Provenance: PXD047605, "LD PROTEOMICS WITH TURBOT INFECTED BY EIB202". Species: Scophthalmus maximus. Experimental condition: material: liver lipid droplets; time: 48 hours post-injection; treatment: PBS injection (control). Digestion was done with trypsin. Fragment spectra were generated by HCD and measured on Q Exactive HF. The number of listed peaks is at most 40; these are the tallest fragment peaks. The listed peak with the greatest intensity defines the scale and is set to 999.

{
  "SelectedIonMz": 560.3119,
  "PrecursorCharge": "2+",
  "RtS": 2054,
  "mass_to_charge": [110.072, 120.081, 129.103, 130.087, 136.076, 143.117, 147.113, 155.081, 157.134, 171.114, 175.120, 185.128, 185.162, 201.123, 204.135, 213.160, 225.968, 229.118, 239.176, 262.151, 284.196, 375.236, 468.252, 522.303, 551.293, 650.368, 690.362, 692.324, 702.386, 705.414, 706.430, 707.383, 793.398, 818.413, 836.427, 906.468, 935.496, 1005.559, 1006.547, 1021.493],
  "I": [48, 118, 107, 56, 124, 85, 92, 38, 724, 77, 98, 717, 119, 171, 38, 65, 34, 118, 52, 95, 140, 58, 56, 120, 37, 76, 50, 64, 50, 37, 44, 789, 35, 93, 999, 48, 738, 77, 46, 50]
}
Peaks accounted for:
m/z 120.081: imm(F)
m/z 157.134: a2
m/z 175.120: y1
m/z 185.128: b2
m/z 201.123: int LS
m/z 213.160: int LV
m/z 229.118: int VE
m/z 262.151: y2
m/z 284.196: b3
m/z 375.236: y3
m/z 468.252: y8++
m/z 522.303: y4
m/z 650.368: y5
m/z 690.362: y6-NH3
m/z 707.383: y6
m/z 818.413: y7-H2O
m/z 836.427: y7
m/z 935.496: y8
Candidate sequences: {"ALVEGQFLSR": "very strong, 99%"}
Modified residues: none
Elemental formula: C50H82N14O15
Precursor mass error: +0.7 ppm
Matched intensity: 79%
Bonds covered: 8 of 9
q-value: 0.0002
Source protein: Xylulose kinase (xylb, A0A8D3AGQ7)
Protein positions: 414-423
Protein's organism: Scophthalmus maximus
Observed mass: 1118.609 Da
Order not fixed by the main ion series: A1-L2